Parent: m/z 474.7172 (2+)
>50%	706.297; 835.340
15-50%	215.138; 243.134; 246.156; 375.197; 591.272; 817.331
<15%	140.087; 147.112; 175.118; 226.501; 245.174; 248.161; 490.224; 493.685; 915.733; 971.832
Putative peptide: IEDTDEAR, confident
Mods: none | Chemical formula: C37H61N11O18 | Precursor error: +0.3 ppm | Matched intensity: 89% | Cleavages seen: 7 of 7 | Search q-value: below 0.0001 | Protein's organism: Bdellovibrio bacteriovorus | Order not fixed by the main ion series: none
Fragment matches: [(175.118, "y1"), (246.156, "y2"), (375.197, "y3"), (490.224, "y4"), (591.272, "y5"), (706.297, "y6"), (835.340, "y7"), (243.134, "b2"), (817.331, "y7-H2O"), (215.138, "a2")]

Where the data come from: Experimental condition: organism: Bdellovibrio bacteriovorus; material: cells; extract: whole cell extract; method: Q Exactive, HCD, 120 min gradient. Peptides were produced with trypsin as the protease. The spectra were recorded with HCD fragmentation.